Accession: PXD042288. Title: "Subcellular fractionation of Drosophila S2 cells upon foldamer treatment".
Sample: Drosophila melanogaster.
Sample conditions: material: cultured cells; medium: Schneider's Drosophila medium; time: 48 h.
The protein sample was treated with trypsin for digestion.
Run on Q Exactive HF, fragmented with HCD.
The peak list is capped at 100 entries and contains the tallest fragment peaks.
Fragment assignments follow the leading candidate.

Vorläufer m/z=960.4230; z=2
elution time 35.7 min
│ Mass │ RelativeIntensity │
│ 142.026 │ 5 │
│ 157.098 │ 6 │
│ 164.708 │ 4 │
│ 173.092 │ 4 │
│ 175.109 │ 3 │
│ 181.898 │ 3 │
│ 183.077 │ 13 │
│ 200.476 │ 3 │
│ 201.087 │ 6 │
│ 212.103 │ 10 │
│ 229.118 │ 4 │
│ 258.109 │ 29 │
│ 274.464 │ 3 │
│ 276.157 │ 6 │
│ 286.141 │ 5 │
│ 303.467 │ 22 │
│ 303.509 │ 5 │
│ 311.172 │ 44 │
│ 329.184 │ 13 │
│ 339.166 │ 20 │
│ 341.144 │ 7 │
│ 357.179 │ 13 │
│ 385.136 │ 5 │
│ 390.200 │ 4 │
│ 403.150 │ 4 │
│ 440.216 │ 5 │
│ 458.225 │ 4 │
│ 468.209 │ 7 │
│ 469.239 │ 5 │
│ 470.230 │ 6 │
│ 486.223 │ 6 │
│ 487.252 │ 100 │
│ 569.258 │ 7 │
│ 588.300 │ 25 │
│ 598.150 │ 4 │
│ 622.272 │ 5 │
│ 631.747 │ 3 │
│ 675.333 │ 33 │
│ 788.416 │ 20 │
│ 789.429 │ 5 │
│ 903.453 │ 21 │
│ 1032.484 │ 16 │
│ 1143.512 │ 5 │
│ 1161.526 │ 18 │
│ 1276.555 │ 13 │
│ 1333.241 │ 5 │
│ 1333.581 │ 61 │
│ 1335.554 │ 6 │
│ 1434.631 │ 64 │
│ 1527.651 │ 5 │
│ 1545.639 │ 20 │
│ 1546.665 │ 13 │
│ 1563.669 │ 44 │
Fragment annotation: 487.252 -> y4 | 1434.631 -> y13 | 1333.581 -> y12 | 1563.669 -> y14 | 675.333 -> y6 | 258.109 -> b3 | 588.300 -> y5 | 903.453 -> y8 | 788.416 -> y7 | 339.166 -> b4-H2O | 1161.526 -> y10 | 1032.484 -> y9 | 329.184 -> a4 | 1276.555 -> y11 | 357.179 -> b4 | 183.077 -> b2-H2O | 212.103 -> int PN | 468.209 -> b5-H2O | 569.258 -> b6-H2O | 341.144 -> int PNE | 157.098 -> int GV | 201.087 -> b2 | 276.157 -> y2 | 486.223 -> b5 | 470.230 -> y4-NH3 | 1143.512 -> y10-H2O | 469.239 -> y4-H2O | 286.141 -> int GVE | 403.150 -> int ETGD | 390.200 -> y3 | 229.118 -> int VE | 458.225 -> a5 | 173.092 -> a2
Candidates, best first: {"EAGVETGDEEDLSTPNEK": "very strong, 99%"}
Modifications: none
Formula: C77H122N20O37
Calculated monoisotopic mass: 1918.8280 Da
Precursor error: +1.8 ppm
Backbone bonds with an ion: 15 of 17
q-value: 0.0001
Source protein: Aspartate--tRNA ligase, cytoplasmic (AspRS, Q9XYM1)
Organism: Drosophila melanogaster
Observed mass: 1918.831 Da
Order taken from the database: E1-A2, E17-K18